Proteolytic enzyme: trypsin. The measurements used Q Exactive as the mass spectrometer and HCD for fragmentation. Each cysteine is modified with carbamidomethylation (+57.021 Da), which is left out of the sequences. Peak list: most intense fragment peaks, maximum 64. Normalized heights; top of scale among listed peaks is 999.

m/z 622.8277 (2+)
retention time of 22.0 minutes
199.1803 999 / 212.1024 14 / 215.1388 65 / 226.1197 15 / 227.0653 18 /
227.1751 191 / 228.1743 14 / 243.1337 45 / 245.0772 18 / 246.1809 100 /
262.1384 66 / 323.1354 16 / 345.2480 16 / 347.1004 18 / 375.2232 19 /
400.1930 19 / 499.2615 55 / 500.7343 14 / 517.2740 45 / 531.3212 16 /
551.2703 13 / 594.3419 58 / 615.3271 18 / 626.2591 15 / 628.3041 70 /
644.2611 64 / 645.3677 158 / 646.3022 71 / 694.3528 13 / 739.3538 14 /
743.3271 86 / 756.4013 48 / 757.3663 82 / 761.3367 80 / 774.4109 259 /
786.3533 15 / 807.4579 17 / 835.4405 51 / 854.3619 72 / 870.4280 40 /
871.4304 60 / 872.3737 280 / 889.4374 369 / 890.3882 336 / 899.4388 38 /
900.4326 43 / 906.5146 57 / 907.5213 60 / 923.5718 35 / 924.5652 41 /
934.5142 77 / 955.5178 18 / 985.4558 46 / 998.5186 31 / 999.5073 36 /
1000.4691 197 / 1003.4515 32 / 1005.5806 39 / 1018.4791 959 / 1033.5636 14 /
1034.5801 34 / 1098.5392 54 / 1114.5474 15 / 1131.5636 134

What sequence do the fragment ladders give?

The precursor appears at m/z 622.8277 with charge 2+; its neutral mass is 1243.641 Da.

y ions read from the C-terminal end; the starting point is water plus a proton (19.018):
y2 262.1384: +243.1206 = a gap consistent with D + K, or G + W, or R + S
y3 375.2232: +113.0848 = L/I
y4 531.3212: +156.0980 = R
y5 645.3677: +114.0465 = N
y6 774.4109: +129.0432 = E
y7 889.4374: +115.0265 = D
y8 1018.4791: +129.0417 = E
y9 1131.5636: +113.0845 = L/I
Between the last y ion and the whole peptide (MH+): 113.08 = L/I

Starting from a proton (1.007), the b series reads from the N-terminus:
b2 227.1751: +226.1678 = perhaps L/I + L/I
b(n) 870.4280: +643.2529 = a gap, left open
b(n) 1098.5392: +228.1112 = a gap consistent with D + L/I, or E + V, or M + P
Last b ion to MH+ minus water: 128.10 = K

Between the cleavages of b 1098.5392 and y 262.1384, by the precursor mass: 115.02 = D

We match the spectrum to LIEDENRLDK, calculated mass 1243.641 Da. Telling L from I takes more than these masses.

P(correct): 99%
Marked peaks: {"199.1803": "a2", "215.1388": "internal IE-CO", "227.0653": "internal ED-H2O", "227.1751": "b2", "243.1337": "internal IE", "245.0772": "internal ED", "262.1384": "y2", "375.2232": "y3", "400.1930": "internal ENR", "499.2615": "internal NRLD", "500.7343": "y8-H2O^2+", "531.3212": "y4", "645.3677": "y5", "756.4013": "y6-H2O", "774.4109": "y6", "870.4280": "b7", "871.4304": "y7-H2O", "889.4374": "y7", "1000.4691": "y8-H2O", "1018.4791": "y8", "1098.5392": "b9", "1131.5636": "y9"}